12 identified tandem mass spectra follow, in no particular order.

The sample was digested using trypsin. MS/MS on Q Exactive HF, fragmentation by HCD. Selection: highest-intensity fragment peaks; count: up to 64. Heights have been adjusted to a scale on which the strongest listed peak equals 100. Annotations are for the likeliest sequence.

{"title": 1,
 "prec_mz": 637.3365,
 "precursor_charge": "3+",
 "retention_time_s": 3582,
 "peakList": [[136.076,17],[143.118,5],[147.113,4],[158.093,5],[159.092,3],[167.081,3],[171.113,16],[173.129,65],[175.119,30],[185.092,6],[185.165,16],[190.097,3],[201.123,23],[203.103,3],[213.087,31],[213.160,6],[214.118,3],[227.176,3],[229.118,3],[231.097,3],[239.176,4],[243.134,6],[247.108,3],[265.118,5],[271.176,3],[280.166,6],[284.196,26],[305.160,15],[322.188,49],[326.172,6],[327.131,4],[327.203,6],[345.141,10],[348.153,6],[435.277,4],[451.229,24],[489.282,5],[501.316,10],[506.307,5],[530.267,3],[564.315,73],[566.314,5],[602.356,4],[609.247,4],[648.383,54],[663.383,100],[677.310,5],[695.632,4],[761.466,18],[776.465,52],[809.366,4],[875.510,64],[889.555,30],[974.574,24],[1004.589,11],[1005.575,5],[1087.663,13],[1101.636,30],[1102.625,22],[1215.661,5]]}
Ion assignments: 175.12 y(1); 322.19 y(2); 451.23 y(3); 564.32 y(4); 663.38 y(5); 776.47 y(6); 889.56 y(7); 1004.59 y(8); 1101.64 y(9); 1215.66 y(10); 201.12 b(2); 809.37 b(7); 158.09 y(1)-NH3; 305.16 y(2)-NH3; 677.31 b(6)-H2O; 173.13 a(2); 185.09 internal-PD-CO; 185.17 internal-LV-CO; 203.10 internal-TT; 213.09 internal-PD; 213.16 internal-LV; 227.18 internal-LL; 229.12 internal-DL; 231.10 internal-TE; 243.13 internal-LE; 247.11 internal-YT-H2O; 265.12 internal-YT; 326.17 internal-PDL; 327.13 internal-NPD; 345.14 internal-TEN; 136.08 imm Y
Call: TVYTTENPDLLVLEFR (99%)
Mods: none
Elemental formula: C87H136N20O28
Error: +2.3 ppm
Matched intensity: 66%
Bonds covered: 11 of 15
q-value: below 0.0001
Neutral mass: 1908.988 Da

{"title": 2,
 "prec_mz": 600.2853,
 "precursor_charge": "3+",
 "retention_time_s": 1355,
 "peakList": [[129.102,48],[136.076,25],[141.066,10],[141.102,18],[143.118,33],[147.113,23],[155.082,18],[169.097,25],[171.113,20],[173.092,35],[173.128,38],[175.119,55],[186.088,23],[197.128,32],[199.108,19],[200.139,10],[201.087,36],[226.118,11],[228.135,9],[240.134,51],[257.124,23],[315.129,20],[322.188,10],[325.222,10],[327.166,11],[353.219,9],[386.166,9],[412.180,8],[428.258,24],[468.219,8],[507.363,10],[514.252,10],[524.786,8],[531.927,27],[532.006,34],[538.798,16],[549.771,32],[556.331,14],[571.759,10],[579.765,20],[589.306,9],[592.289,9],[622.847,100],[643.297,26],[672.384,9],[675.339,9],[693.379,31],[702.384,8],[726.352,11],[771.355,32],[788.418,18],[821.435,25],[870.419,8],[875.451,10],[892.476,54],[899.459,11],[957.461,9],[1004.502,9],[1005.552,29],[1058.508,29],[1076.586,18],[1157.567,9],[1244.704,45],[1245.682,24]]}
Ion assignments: 175.12 y(1); 514.25 y(4); 643.30 y(5); 771.36 y(6); 870.42 y(7); 957.46 y(8); 1058.51 y(9); 1157.57 y(10)
Call: ADPTEQVTSVQEMHAR (90%)
Mods: none
Elemental formula: C73H119N23O28S
Error: +1.4 ppm
Matched intensity: 13%
Bonds covered: 8 of 15
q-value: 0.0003
Neutral mass: 1797.834 Da

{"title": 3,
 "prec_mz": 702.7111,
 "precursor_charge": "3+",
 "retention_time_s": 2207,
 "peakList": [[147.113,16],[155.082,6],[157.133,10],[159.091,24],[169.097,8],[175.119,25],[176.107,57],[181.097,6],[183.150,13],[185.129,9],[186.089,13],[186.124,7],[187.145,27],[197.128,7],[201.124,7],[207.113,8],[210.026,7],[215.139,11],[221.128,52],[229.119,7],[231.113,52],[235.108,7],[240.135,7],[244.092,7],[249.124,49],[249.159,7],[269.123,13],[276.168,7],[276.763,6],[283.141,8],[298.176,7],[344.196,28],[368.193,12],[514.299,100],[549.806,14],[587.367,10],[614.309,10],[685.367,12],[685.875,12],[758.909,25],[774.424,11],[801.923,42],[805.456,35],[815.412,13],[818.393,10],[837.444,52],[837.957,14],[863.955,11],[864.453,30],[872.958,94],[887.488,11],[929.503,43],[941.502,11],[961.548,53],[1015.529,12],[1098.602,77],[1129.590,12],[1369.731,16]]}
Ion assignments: 147.11 y(1); 514.30 y(5); 805.46 y(7); 961.55 y(9); 1098.60 y(10); 549.81 y(10)^2; 801.92 y(15)^2; 837.44 y(16)^2; 872.96 y(17)^2; 929.50 y(18)^2; 249.12 b(2); 863.96 y(17)-H2O^2; 864.45 y(17)-NH3^2; 231.11 b(2)-H2O; 344.20 b(3)-H2O; 221.13 a(2); 155.08 internal-PG; 157.13 internal-IA-CO; 185.13 internal-IA; 187.15 internal-TI-CO; 197.13 internal-TI-H2O; 207.11 internal-SF-CO; 215.14 internal-TI; 235.11 internal-SF; 269.12 internal-PGN; 368.19 internal-PGNV
Call: FTIAASFGNVHGVYKPGNVK (90%)
Mods: none
Elemental formula: C98H148N26O26
Error: +2.7 ppm
Matched intensity: 68%
Bonds covered: 9 of 19
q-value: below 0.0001
Neutral mass: 2105.111 Da

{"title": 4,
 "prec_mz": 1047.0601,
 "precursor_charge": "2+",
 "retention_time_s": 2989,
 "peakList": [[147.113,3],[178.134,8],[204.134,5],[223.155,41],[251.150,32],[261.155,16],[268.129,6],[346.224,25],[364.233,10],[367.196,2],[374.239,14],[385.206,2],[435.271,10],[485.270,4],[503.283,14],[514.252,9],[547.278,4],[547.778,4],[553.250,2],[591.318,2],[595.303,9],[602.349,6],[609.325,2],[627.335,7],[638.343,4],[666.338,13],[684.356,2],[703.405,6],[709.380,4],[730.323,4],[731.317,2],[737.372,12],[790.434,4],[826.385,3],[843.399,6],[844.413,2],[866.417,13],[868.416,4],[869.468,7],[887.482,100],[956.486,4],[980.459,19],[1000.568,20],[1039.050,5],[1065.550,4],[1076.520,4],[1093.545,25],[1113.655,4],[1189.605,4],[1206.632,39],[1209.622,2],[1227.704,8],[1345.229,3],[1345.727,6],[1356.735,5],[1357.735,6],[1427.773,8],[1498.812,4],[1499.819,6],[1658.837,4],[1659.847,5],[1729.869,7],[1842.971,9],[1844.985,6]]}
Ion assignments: 147.11 y(1); 204.13 y(2); 261.16 y(3); 374.24 y(4); 503.28 y(5); 602.35 y(6); 703.41 y(7); 790.43 y(8); 887.48 y(9); 1000.57 y(10); 1113.66 y(11); 1227.70 y(12); 1356.74 y(13); 1427.77 y(14); 1498.81 y(15); 1658.84 y(16); 1729.87 y(17); 1842.97 y(18); 251.15 b(2); 364.23 b(3); 435.27 b(4); 595.30 b(5); 666.34 b(6); 737.37 b(7); 866.42 b(8); 980.46 b(9); 1093.55 b(10); 547.28 b(10)^2; 1206.63 b(11); 485.27 y(5)-H2O; 869.47 y(9)-H2O; 346.22 b(3)-H2O; 1076.52 b(10)-NH3; 1189.61 b(11)-NH3; 223.16 a(2); 638.34 a(6); 709.38 a(7); 1065.55 a(10); 385.21 internal-PSTV; 514.25 internal-PSTVE; 627.34 internal-PSTVEL; 547.78 b(10)^2 M+1; 1357.74 y(13) M+1; 1499.82 y(15) M+1; 1659.85 y(16) M+1
Call: HILAC[+57.0215]AAENIIPSTVELGGK (99%)
Mods: carbamidomethylation on C5
Elemental formula: C91H153N25O29S
Error: +3.3 ppm
Matched intensity: 89%
Bonds covered: 18 of 19
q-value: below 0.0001
Neutral mass: 2092.106 Da

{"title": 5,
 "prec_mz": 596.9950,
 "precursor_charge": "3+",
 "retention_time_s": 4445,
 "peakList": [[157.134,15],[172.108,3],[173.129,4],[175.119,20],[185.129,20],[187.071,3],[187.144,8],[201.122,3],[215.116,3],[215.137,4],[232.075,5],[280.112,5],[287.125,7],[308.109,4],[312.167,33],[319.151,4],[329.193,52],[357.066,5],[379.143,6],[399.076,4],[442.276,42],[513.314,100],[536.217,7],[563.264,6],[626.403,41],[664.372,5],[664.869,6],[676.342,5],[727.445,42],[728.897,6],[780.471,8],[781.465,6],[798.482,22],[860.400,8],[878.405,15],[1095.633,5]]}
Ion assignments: 175.12 y(1); 329.19 y(3); 442.28 y(4); 513.31 y(5); 626.40 y(6); 727.45 y(7); 798.48 y(8); 185.13 b(2); 563.26 b(5); 676.34 b(6); 878.41 b(8); 215.12 y(2)-NH3; 312.17 y(3)-NH3; 780.47 y(8)-H2O; 860.40 b(8)-H2O; 157.13 a(2); 173.13 internal-SL-CO; 187.14 internal-TL-CO; 201.12 internal-SL; 215.14 internal-TL; 232.08 internal-AC[+57.0215]; 280.11 internal-C[+57.0215]F-CO; 308.11 internal-C[+57.0215]F; 379.14 internal-AC[+57.0215]F; 536.22 internal-C[+57.0215]FLD
Call: LAAC[+57.0215]FLDSLATLALPGR (99%)
Mods: carbamidomethylation on C4
Elemental formula: C80H133N21O23S
Error: +1.6 ppm
Matched intensity: 90%
Bonds covered: 11 of 16
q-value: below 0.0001
Neutral mass: 1787.963 Da

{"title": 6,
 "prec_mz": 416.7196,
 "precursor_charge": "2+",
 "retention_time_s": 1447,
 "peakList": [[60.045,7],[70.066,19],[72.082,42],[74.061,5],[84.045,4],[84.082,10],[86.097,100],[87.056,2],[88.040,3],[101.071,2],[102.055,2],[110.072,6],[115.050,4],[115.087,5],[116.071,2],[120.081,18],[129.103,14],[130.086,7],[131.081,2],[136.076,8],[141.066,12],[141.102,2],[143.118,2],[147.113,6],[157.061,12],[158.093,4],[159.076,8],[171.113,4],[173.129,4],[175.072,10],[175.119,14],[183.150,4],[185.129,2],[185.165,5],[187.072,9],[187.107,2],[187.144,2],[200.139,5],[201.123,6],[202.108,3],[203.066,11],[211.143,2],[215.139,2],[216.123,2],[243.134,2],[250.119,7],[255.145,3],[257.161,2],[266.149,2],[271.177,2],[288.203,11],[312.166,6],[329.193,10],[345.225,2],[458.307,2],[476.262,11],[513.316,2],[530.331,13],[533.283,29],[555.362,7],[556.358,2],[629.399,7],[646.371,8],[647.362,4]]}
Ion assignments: 175.12 y(1); 329.19 y(3); 476.26 y(4); 533.28 y(5); 646.37 y(6); 187.07 b(2); 158.09 y(1)-NH3; 255.15 y(2)-NH3; 312.17 y(3)-NH3; 159.08 a(2); 143.12 internal-LG-CO; 171.11 internal-LG; 70.07 imm P; 86.10 imm L/I; 88.04 imm D; 120.08 imm F
Call: ADLGFGPR (99%)
Mods: none
Elemental formula: C37H57N11O11
Error: +0.9 ppm
Matched intensity: 48%
Bonds covered: 5 of 7
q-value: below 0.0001
Neutral mass: 831.425 Da

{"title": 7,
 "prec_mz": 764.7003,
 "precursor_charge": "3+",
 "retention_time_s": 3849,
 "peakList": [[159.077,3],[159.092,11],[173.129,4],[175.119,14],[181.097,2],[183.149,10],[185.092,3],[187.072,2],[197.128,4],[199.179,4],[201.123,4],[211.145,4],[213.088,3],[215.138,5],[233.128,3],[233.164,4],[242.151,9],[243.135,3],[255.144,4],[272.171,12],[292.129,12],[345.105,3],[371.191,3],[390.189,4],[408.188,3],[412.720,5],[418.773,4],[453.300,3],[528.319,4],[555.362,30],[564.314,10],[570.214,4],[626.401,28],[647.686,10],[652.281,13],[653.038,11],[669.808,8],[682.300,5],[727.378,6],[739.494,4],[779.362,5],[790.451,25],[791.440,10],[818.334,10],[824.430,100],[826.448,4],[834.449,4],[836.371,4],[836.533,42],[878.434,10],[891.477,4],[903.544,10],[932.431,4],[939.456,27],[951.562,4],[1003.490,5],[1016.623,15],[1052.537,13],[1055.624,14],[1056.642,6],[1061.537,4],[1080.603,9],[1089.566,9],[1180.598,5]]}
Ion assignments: 175.12 y(1); 564.31 y(4); 727.38 y(5); 824.43 y(6); 412.72 y(6)^2; 939.46 y(7); 1052.54 y(8); 1180.60 y(9); 242.15 b(2); 818.33 b(7)-H2O; 345.11 internal-DDN
Call: LQDDNYSIYQIDPYFLER (90%)
Mods: none
Elemental formula: C105H150N24O34
Error: +1.9 ppm
Matched intensity: 33%
Bonds covered: 8 of 17
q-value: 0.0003
Neutral mass: 2291.079 Da

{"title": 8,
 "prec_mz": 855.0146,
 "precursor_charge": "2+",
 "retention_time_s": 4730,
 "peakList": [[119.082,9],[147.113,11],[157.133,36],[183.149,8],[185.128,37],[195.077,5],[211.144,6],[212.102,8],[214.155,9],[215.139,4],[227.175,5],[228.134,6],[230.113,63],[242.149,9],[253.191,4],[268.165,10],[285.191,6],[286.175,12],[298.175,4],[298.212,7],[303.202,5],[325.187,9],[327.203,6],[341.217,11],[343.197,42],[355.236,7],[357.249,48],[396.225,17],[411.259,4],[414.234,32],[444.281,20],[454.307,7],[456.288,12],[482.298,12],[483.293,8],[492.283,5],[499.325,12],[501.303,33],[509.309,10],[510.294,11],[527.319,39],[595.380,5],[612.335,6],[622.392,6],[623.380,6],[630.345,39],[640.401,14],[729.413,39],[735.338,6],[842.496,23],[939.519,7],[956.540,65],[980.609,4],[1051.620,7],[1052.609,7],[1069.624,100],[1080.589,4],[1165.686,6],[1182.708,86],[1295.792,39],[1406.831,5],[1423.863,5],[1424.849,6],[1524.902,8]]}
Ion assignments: 147.11 y(1); 357.25 y(3); 444.28 y(4); 501.30 y(5); 630.35 y(6); 729.41 y(7); 842.50 y(8); 956.54 y(9); 1069.62 y(10); 1182.71 y(11); 1295.79 y(12); 1423.86 y(13); 1524.90 y(14); 185.13 b(2); 286.18 b(3); 414.23 b(4); 527.32 b(5); 640.40 b(6); 980.61 b(9); 483.29 y(5)-H2O; 612.34 y(6)-H2O; 939.52 y(9)-NH3; 1051.62 y(10)-H2O; 1165.69 y(11)-NH3; 1406.83 y(13)-NH3; 268.17 b(3)-H2O; 396.23 b(4)-H2O; 509.31 b(5)-H2O; 510.29 b(5)-NH3; 622.39 b(6)-H2O; 623.38 b(6)-NH3; 157.13 a(2); 499.33 a(5); 183.15 internal-PI-CO; 211.14 internal-PI; 212.10 internal-TQ-H2O; 214.16 internal-QL-CO; 215.14 internal-IT; 227.18 internal-LI; 228.13 internal-LN; 230.11 internal-TQ; 242.15 internal-QL; 298.18 internal-SPI; 325.19 internal-ITQ-H2O; 327.20 internal-NLV; 341.22 internal-ILN; 343.20 internal-ITQ; 355.24 internal-QLI
Call: AITQLILNLVEGSPIK (99%)
Mods: none
Elemental formula: C78H137N19O23
Error: +0.7 ppm
Matched intensity: 91%
Bonds covered: 13 of 15
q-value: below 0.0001
Neutral mass: 1708.015 Da

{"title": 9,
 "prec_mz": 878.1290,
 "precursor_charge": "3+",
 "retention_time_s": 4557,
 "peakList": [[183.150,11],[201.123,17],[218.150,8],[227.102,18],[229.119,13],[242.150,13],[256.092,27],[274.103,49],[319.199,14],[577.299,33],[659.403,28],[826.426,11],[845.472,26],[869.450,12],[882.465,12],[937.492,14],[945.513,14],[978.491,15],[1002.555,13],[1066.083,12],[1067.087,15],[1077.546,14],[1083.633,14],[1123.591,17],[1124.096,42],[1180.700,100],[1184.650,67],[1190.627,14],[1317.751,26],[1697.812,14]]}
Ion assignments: 218.15 y(2); 319.20 y(3); 1083.63 y(11); 1180.70 y(12); 1317.75 y(13); 945.51 y(18)^2; 1066.08 y(21)^2; 1123.59 y(22)^2; 274.10 b(3); 201.12 y(2)-NH3; 256.09 b(3)-H2O; 229.12 internal-DL; 242.15 internal-LQ; 1124.10 y(22)^2 M+1
Call: ASDLDGALQEMLAHPGPALLDVVTAK (90%)
Mods: none
Elemental formula: C115H190N30O38S
Error: +2.8 ppm
Matched intensity: 54%
Bonds covered: 9 of 25
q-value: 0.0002
Neutral mass: 2631.365 Da

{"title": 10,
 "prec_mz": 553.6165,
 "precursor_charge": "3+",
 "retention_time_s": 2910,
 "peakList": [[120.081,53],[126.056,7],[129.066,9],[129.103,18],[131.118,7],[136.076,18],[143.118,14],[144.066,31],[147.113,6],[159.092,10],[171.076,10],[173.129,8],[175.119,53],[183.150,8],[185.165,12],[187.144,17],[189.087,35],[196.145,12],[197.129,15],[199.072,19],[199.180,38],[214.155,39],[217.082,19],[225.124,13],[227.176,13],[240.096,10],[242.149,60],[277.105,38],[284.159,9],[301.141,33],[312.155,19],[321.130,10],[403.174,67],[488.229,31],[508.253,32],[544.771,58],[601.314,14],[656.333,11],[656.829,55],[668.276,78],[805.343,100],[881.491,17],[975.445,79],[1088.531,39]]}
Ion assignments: 175.12 y(1); 508.25 y(4); 668.28 y(5); 805.34 y(6); 403.17 y(6)^2; 975.45 y(8); 488.23 y(8)^2; 1088.53 y(9); 544.77 y(9)^2; 601.31 y(10)^2; 217.08 b(2); 656.33 y(11)-H2O^2; 656.83 y(11)-NH3^2; 199.07 b(2)-H2O; 312.16 b(3)-H2O; 189.09 a(2); 199.18 internal-IL-CO; 214.16 internal-LQ-CO; 227.18 internal-IL; 242.15 internal-LQ; 120.08 imm F
Call: DTLQILGIHC[+57.0215]FGER (99%)
Mods: carbamidomethylation on C10
Elemental formula: C72H115N21O22S
Error: +1.8 ppm
Matched intensity: 73%
Bonds covered: 8 of 13
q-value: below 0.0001
Neutral mass: 1657.828 Da

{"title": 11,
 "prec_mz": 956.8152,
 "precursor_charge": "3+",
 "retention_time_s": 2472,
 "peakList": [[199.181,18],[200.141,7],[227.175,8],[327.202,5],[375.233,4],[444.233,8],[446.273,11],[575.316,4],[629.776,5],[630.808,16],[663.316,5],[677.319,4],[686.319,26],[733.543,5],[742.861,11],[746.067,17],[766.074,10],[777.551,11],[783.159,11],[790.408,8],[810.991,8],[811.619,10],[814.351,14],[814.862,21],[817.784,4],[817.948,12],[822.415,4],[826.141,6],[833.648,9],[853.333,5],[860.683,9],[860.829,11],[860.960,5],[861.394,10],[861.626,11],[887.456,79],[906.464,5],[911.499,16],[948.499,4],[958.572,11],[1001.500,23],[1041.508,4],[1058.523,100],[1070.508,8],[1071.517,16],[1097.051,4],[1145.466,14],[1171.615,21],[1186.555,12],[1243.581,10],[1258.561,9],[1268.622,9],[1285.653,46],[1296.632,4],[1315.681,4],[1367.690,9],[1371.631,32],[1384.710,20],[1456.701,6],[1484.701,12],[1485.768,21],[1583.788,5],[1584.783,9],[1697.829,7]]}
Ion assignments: 375.23 y(3); 446.27 y(4); 575.32 y(5); 790.41 y(7); 887.46 y(8); 444.23 y(8)^2; 1001.50 y(9); 1058.52 y(10); 1171.62 y(11); 1285.65 y(12); 1384.71 y(13); 227.18 b(2); 911.50 b(8); 1071.52 b(9); 1186.56 b(10); 1243.58 b(11); 1371.63 b(12); 686.32 b(12)^2; 1484.70 b(13); 742.86 b(13)^2; 1583.79 b(14); 1697.83 b(15); 1041.51 y(10)-NH3; 1268.62 y(12)-NH3; 1367.69 y(13)-NH3; 677.32 b(12)-H2O^2; 199.18 a(2); 327.20 internal-IVN; 1584.78 b(14) M+1
Call: IIENRDGLC[+57.0215]DGQIVNIGNPTNEASIR (99%)
Mods: carbamidomethylation on C9
Elemental formula: C118H198N38O43S
Error: +1.5 ppm
Matched intensity: 63%
Bonds covered: 16 of 25
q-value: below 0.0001
Neutral mass: 2867.424 Da

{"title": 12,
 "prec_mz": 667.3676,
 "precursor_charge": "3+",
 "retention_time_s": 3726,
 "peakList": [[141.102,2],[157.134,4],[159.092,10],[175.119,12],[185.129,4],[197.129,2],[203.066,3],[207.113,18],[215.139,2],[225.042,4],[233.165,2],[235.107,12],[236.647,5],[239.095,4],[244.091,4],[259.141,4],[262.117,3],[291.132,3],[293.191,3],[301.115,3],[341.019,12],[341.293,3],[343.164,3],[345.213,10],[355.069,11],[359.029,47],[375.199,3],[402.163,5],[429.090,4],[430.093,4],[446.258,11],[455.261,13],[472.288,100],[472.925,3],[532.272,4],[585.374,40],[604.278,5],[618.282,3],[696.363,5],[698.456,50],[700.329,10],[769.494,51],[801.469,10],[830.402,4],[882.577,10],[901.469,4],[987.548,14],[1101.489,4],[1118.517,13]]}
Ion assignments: 175.12 y(1); 472.29 y(4); 236.65 y(4)^2; 585.37 y(5); 293.19 y(5)^2; 698.46 y(6); 769.49 y(7); 882.58 y(8); 343.16 b(4); 604.28 b(6); 1118.52 b(11); 259.14 y(2)-NH3; 455.26 y(4)-NH3; 700.33 b(7)-NH3; 1101.49 b(11)-NH3; 157.13 internal-LA-CO; 185.13 internal-LA; 197.13 internal-PV; 203.07 internal-SD; 244.09 internal-EN; 262.12 internal-NF; 301.12 internal-GEN; 402.16 internal-ASDQ
Call: GVGENFLASDQLALLPVTR (90%)
Mods: none
Elemental formula: C89H146N24O28
Error: +3.6 ppm
Matched intensity: 63%
Bonds covered: 8 of 18
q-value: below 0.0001
Neutral mass: 1999.081 Da